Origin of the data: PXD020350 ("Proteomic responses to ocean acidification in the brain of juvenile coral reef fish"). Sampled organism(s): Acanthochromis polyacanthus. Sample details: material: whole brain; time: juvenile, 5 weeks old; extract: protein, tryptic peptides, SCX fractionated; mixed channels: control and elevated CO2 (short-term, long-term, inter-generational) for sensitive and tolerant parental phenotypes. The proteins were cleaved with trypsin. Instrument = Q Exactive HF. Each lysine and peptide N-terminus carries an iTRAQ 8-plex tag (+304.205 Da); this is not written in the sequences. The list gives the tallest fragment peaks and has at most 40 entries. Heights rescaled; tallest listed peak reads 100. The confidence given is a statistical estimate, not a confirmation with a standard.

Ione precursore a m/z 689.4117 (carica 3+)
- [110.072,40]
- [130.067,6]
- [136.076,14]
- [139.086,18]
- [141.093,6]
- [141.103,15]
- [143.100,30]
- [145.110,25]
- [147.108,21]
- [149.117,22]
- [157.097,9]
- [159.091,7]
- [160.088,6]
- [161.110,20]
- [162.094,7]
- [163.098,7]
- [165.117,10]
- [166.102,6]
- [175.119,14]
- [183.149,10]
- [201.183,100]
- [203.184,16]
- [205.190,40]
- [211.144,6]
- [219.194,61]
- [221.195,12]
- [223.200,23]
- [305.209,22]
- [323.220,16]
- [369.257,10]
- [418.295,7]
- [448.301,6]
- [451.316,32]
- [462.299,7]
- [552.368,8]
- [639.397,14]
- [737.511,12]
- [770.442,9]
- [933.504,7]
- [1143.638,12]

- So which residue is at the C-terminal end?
  Lysine, symbol K.

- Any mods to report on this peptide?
  No.

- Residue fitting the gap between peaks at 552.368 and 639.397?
  The gap amounts to 87.029; the matching residue is serine (S) at residue mass 87.032.

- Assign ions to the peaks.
  451.316 y1 +K; 552.368 y2 +T; 639.397 y3 +S; 770.442 y4 +M; 933.504 y5 +Y; 1143.638 y7 +PL; 737.511 b1 +K; 369.257 b1 2+; 462.299 b2 2+ +W; 136.076 imm Y; 159.091 imm W

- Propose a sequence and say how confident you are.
  KWPLYMSTK [0.99]

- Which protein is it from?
  Isocitrate dehydrogenase [NADP] (A0A3Q1G8R7), residues 244 to 252; the same sequence is also encoded elsewhere (other genes: 1).

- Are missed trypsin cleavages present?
  n = 1; after K1.

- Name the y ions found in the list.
  y1, y2, y3, y4, y5 and y7.

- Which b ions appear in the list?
  b1 and b2.